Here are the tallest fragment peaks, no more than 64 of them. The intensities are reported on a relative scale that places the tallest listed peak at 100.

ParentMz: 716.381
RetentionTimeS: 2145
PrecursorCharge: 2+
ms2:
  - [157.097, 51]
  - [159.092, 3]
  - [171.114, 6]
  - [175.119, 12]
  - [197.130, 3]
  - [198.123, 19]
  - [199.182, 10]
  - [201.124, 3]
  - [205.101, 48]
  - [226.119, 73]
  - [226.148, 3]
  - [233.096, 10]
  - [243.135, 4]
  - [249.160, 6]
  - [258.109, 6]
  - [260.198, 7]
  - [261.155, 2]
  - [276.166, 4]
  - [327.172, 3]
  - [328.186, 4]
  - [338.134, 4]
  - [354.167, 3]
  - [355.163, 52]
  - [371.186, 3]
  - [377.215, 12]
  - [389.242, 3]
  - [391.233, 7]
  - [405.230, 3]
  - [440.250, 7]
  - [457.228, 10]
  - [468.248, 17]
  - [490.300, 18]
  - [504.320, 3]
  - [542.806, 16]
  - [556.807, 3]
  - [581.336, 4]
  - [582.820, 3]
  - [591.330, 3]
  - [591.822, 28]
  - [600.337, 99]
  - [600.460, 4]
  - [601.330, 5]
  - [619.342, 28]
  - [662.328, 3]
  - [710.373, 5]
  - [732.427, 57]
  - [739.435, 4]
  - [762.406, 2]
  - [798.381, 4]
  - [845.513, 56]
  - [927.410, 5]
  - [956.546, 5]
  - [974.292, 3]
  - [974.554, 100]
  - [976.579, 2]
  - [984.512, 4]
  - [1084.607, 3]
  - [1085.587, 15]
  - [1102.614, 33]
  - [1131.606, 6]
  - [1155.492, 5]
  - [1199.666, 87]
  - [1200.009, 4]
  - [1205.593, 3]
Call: TMPQEILELTTR 99%
Modified residues: none; Elemental formula: C61H106N16O21S; Theoretical neutral mass: 1430.7439 Da; Matched intensity: 80%; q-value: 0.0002; Neutral mass: 1430.747 Da; Cleavage: one end was not made by the enzyme
Peaks accounted for: 175.119 (y(1)), 198.123 (internal PQ-CO), 205.101 (a(2)), 226.119 (internal PQ), 233.096 (b(2)), 243.135 (internal EI), 258.109 (internal QE), 276.166 (y(2)), 355.163 (internal PQE), 377.215 (y(3)), 468.248 (internal PQEI), 490.300 (y(4)), 542.806 (y(9)-H2O++), 591.330 (y(10)-H2O++), 591.822 (y(10)-NH3++), 600.337 (y(10)++), 601.330 (y(5)-H2O), 619.342 (y(5)), 710.373 (internal PQEILE), 732.427 (y(6)), 845.513 (y(7)), 956.546 (y(8)-H2O), 974.554 (y(8)), 1084.607 (y(9)-H2O), 1085.587 (y(9)-NH3), 1102.614 (y(9)), 1199.666 (y(10))

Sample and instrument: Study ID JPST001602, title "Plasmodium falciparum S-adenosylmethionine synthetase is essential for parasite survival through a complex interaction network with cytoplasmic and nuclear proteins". Conditions of this sample: organism: Plasmodium falciparum; strain: NF54; extract: streptavidin pull-down of biotinylated proteins; method: nanoLC-MS/MS Orbitrap Exploris 480 DDA positive mode. Peptides were generated by digestion with trypsin. The peptide ions were fragmented by HCD.